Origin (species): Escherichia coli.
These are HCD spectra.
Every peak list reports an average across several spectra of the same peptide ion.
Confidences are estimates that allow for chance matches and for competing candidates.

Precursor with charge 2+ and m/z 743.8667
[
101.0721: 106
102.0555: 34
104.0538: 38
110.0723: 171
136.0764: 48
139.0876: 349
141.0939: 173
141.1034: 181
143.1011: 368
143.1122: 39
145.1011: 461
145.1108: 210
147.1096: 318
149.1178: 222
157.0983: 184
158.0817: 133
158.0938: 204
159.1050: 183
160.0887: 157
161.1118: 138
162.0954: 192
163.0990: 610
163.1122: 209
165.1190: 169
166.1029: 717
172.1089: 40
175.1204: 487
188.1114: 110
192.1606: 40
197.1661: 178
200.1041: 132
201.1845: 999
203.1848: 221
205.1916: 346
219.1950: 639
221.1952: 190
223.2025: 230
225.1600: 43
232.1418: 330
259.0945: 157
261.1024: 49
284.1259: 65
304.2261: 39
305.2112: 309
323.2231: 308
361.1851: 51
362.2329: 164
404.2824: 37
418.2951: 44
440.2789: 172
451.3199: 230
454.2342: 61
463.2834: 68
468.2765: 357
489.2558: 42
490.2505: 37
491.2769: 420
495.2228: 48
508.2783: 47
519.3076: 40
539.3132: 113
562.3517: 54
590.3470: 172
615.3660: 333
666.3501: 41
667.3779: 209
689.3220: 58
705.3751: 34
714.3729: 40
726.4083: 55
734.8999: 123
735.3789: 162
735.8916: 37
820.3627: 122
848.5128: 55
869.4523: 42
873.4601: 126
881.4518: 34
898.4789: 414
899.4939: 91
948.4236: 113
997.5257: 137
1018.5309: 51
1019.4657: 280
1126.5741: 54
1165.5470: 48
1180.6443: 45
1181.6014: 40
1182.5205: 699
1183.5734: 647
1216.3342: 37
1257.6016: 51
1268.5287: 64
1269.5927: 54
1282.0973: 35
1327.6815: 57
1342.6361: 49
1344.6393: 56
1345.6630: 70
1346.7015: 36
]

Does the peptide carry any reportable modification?
Yes, this peptide has an iTRAQ 8-plex tag on the N-terminus.

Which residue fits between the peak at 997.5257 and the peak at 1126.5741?
Spacing 129.0484 -> glutamate (E), residue mass 129.0426.

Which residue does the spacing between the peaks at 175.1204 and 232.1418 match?
The distance between the peaks is 57.0214, which fits the residue mass of glycine (G), 57.0215.

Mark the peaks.
175.1204 is y_1, 232.1418 is y_2, 361.1851 is y_3, 689.3220 is y_6, 820.3627 is y_7, 948.4236 is y_8, 1019.4657 is y_9, 468.2765 is b_1, 539.3132 is b_2, 667.3779 is b_3, 869.4523 is b_5, 997.5257 is b_6, 1126.5741 is b_7, 158.0938 is y_1-NH3, 440.2789 is a_1, 101.0721 is immonium Q, 102.0555 is immonium E, 104.0538 is immonium M, 136.0764 is immonium Y, 305.2112 is tag ion

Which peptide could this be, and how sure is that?
[iTRAQ8plex]-YAQMAQEEGR 0.99

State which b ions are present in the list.
b1, b2, b3, b5, b6 and b7.

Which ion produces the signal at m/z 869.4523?
m/z 869.4523, ion b_5, the first 5 residues (YAQMA), charge 1+.

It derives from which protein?
Nucleoside triphosphate pyrophosphohydrolase (mazG, P0AEY3), residues 69 to 78.

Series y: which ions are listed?
y1, y2, y3, y6, y7, y8 and y9.